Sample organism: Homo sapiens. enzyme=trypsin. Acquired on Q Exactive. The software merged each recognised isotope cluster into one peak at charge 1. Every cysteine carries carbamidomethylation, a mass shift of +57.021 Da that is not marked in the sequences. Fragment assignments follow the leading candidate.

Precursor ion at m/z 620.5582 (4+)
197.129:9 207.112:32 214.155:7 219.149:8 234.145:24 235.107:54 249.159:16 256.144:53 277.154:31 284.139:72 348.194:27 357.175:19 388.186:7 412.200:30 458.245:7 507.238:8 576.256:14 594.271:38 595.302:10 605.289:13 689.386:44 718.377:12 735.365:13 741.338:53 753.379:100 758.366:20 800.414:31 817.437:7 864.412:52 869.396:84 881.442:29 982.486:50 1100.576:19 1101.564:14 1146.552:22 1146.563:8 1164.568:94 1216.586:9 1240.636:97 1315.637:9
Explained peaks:
197.129 → internal-VP
207.112 → internal-SF-CO
234.145 → y2
235.107 → internal-SF
249.159 → internal-IY-CO
256.144 → internal-PW-CO
277.154 → internal-IY
284.139 → internal-PW
348.194 → internal-IYA
412.200 → internal-PWQ
507.238 → b4
576.256 → b5-H2O
594.271 → b5
689.386 → y7-CH4SO
735.365 → y7-H2O
741.338 → b6
753.379 → y7
817.437 → y8-CH4SO
864.412 → y8-NH3
869.396 → b7
881.442 → y8
982.486 → b8
1100.576 → y10-CH4SO
1146.563 → y10-H2O
1164.568 → y10
1216.586 → b10
1315.637 → b11
Top candidate: KAFCSFQIYAVPWQGTM[+15.9949]TLSK (prob. 99%)
Mass error: -1.6 ppm | Explained intensity: 79% | Taxon: Homo sapiens | Precursor neutral mass: 2478.204 Da | Order not shown by the fragments: K1-C4, Y9-A10, P12-W13, G15-L19, S20-K21